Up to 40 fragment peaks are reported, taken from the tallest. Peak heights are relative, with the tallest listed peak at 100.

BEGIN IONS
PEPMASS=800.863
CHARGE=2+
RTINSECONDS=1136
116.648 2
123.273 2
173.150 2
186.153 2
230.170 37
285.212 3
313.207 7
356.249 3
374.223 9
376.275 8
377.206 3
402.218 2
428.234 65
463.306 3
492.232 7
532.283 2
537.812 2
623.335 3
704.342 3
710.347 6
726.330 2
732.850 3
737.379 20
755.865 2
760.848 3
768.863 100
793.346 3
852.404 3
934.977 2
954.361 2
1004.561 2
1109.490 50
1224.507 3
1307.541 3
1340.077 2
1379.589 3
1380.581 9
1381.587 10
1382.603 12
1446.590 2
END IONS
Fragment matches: 376.28 [y1 +K[TMT6plex]] | 463.31 [y2 +S] | 623.34 [y3 +C[Carbamidomethyl]] | 737.38 [y4 +N] | 852.40 [y5 +D] | 1109.49 [y7 +PC[Carbamidomethyl]] | 1224.51 [y8 +D] | 377.21 [b1 +[TMT6plex]-M[Oxidation]] | 492.23 [b2 +D] | 428.23 [b2-CH4SO] | 768.86 [precursor-CH4SO++] | 230.17 [whole tag]
First choice: [TMT6plex]-M[Oxidation]DPC[Carbamidomethyl]DNC[Carbamidomethyl]SK[TMT6plex] 99%
Modified residues: a TMT 6/10/11-plex tag on the N-terminus, oxidation on M1, carbamidomethylation on C4, carbamidomethylation on C7 and a TMT 6/10/11-plex tag on K9 | Protein: Probable proton-coupled zinc antiporter SLC30A4 (Slc30a4, O55174) | Protein positions: 92-100 | Observed mass: 1599.711 Da | Stretches of unproven order: P3-C4

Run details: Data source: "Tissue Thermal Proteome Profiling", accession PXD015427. Sample from Rattus norvegicus. The digest was prepared with trypsin. Instrument and fragmentation method: Q Exactive, HCD.